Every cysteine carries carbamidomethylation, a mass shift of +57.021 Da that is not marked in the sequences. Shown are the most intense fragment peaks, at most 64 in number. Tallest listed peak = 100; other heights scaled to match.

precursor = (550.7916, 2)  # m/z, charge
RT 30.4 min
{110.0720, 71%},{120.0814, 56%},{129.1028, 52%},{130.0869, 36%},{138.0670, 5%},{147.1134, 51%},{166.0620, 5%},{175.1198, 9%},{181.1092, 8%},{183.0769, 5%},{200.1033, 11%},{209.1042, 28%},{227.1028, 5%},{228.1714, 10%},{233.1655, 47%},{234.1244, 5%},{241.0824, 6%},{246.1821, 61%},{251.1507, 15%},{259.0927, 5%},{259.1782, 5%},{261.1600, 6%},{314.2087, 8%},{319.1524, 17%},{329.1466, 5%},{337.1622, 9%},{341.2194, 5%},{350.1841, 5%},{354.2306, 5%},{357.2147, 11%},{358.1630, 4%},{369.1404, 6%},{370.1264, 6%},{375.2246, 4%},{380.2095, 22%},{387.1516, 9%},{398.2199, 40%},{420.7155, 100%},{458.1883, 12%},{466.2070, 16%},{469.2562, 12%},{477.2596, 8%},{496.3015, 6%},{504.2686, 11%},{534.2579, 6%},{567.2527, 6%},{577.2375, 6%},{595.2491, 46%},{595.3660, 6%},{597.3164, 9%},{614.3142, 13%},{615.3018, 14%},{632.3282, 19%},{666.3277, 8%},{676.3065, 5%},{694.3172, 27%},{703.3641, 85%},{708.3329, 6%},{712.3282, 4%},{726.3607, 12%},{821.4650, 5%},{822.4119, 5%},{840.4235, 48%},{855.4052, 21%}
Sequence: FLHAQEEVK (confidence 0.99)
Formula: C50H77N13O15 | Monoisotopic mass: 1099.5662 Da | Mass error: +2.2 ppm | Explained intensity: 81% | Stretches of unproven order: none
Fragment ions: 147.1134 -> y(1), 246.1821 -> y(2), 375.2246 -> y(3), 504.2686 -> y(4), 632.3282 -> y(5), 703.3641 -> y(6), 840.4235 -> y(7), 420.7155 -> y(7)^2+, 477.2596 -> y(8)^2+, 261.1600 -> b(2), 398.2199 -> b(3), 469.2562 -> b(4), 597.3164 -> b(5), 726.3607 -> b(6), 855.4052 -> b(7), 129.1028 -> y(1)-18, 130.0869 -> y(1)-17, 228.1714 -> y(2)-18, 357.2147 -> y(3)-18, 614.3142 -> y(5)-18, 615.3018 -> y(5)-17, 822.4119 -> y(7)-18, 380.2095 -> b(3)-18, 233.1655 -> a(2), 181.1092 -> internal-HA-28, 200.1033 -> internal-AQ, 209.1042 -> internal-HA, 241.0824 -> internal-EE-18, 251.1507 -> internal-LH, 259.0927 -> internal-EE, 329.1466 -> internal-AQE, 337.1622 -> internal-HAQ, 358.1630 -> internal-EEV, 369.1404 -> internal-QEE-18, 387.1516 -> internal-QEE, 458.1883 -> internal-AQEE, 466.2070 -> internal-HAQE, 110.0720 -> imm H, 120.0814 -> imm F

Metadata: Species sampled: Homo sapiens. Tandem mass spectra were obtained by HCD.